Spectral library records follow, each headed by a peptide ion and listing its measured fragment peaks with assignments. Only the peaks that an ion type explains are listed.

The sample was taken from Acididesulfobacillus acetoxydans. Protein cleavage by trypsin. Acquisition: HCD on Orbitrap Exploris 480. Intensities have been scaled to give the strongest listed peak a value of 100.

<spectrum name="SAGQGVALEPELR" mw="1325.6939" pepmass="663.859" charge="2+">
<mz>101.071 131.082 159.077 175.120 185.130 186.089 198.089 216.099 243.110 288.205 326.149 342.180 344.158 383.168 384.153 401.178 482.237 497.274 514.301 547.309 553.272 571.284 625.337 643.344 654.850 756.430 827.467 926.534 983.557 1111.610 1168.639</mz>
<rel_int>5 11 21 9 3 11 2 5 7 11 2 3 6 5 5 5 5 4 44 5 3 2 2 24 6 34 100 18 63 2 5</rel_int>
<assignment>"imm(Q)" "a2" "b2" "y1" "int(AL)" "int(GQ)" "b3-H2O" "b3" "int(GQG)" "y2" "b4-H2O" "int(GQGV)" "b4" "b5-H2O" "b5-NH3" "b5" "b6-H2O" "y4-NH3" "y4" "y10-H2O++" "b7-H2O" "b7" "y5-H2O" "y5" "parent-H2O++" "y6" "y7" "y8" "y9" "y10" "y11"</assignment>
</spectrum>
Assignment confidence: confident

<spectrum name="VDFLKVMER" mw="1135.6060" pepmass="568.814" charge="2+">
<mz>102.055 104.053 120.081 175.119 215.102 331.687 362.171 388.227 435.204 461.764 519.278 534.269 559.802 560.294 662.370 775.443 922.511 1037.534 1038.535</mz>
<rel_int>10 10 70 46 33 11 46 18 21 60 56 91 20 13 100 38 31 14 14</rel_int>
<assignment>"imm(E)" "imm(M)" "imm(F)" "y1" "b2" "y5++" "b3" "y6++" "y3" "y7++" "y8++" "y4" "parent-H2O++" "parent-NH3++" "y5" "y6" "y7" "y8" "y8 isotope"</assignment>
</spectrum>
Assignment confidence: confident

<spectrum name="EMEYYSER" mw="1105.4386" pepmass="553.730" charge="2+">
<mz>102.056 104.054 112.088 136.076 175.120 189.089 217.083 233.096 243.081 261.091 293.115 304.165 372.124 390.127 391.195 828.354 846.367 977.412</mz>
<rel_int>45 8 6 77 34 13 16 46 29 18 6 10 21 5 77 24 100 6</rel_int>
<assignment>"a1" "imm(M)" "imm(R-NH3)" "imm(Y)" "y1" "int(SE-CO)" "int(SE)" "a2" "b2-H2O" "b2" "int(EY)" "y2" "b3-H2O" "b3" "y3" "y6-H2O" "y6" "y7"</assignment>
</spectrum>
Assignment confidence: confident

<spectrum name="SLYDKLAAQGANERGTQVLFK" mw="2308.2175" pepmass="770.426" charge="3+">
<mz>101.071 102.055 120.081 129.103 130.087 136.076 147.113 173.129 201.125 294.182 587.825 660.355 703.710 720.391 759.904 764.400 791.429 795.428 851.972 893.444 902.455 916.013 943.463 951.990 973.534 1008.523 1055.045</mz>
<rel_int>14 15 34 100 21 43 33 55 36 33 24 13 41 20 36 24 13 47 62 13 24 22 16 26 31 23 32</rel_int>
<assignment>"imm(Q)" "imm(E)" "imm(F)" "y1-H2O" "y1-NH3" "imm(Y)" "y1" "a2" "b2" "y2" "y10-NH3++" "y12++" "y19+++" "b6" "y14++" "parent-H2O+++" "b7" "y15++" "y16++" "b17-H2O++" "b17++" "y17++" "b18-NH3++" "b18++" "y18++" "b19++" "y19++"</assignment>
</spectrum>
Assignment confidence: probable